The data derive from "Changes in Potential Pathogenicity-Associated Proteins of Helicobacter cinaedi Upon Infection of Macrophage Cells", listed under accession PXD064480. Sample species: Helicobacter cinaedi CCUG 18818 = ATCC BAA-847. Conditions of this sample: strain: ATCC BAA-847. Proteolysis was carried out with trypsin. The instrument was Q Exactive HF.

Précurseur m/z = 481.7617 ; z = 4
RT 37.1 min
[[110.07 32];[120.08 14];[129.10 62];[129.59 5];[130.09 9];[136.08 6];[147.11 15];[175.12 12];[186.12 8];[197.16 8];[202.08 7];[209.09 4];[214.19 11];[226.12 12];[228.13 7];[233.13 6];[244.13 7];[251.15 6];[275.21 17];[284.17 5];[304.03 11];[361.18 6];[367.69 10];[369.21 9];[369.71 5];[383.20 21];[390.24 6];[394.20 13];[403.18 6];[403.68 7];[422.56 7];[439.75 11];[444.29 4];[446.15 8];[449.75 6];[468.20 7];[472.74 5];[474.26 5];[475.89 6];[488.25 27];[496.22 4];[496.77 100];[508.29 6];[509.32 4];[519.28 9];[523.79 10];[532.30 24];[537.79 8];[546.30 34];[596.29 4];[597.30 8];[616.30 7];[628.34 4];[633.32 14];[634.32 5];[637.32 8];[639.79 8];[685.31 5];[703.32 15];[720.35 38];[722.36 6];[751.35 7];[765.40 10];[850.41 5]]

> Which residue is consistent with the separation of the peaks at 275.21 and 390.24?
The match is aspartate (D): gap 115.03, residue mass 115.03.

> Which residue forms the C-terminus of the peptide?
The residue is lysine (K).

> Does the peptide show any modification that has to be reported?
Negative.

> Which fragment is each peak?
H immonium = 110.07, y1-18 = 129.10, y2-17(2+) = 129.59, y1-17 = 130.09, y1 = 147.11, internal-NS = 202.08, internal-IN = 228.13, internal-DK = 244.13, internal-HI = 251.15, y2 = 275.21, b7(2+) = 383.20, y3 = 390.24, b8(2+) = 439.75, internal-SNED = 446.15, b9-17(2+) = 488.25, b9(2+) = 496.77, y4 = 519.28, b10-17(2+) = 537.79, b10(2+) = 546.30, y5-17 = 616.30, b6 = 628.34, y5 = 633.32, y6-17 = 703.32, y6 = 720.35, b7 = 765.40

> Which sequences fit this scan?
KINSNAHINVLSNEDKK (prob. 99%)

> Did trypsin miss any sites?
Cleavage was missed after K1 and K16, for a total of 2.

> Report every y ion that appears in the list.
y1, y2, y3, y4, y5 and y6.

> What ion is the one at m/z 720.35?
It is y6 at m/z 720.35: the last 6 residues (SNEDKK), charge 1+.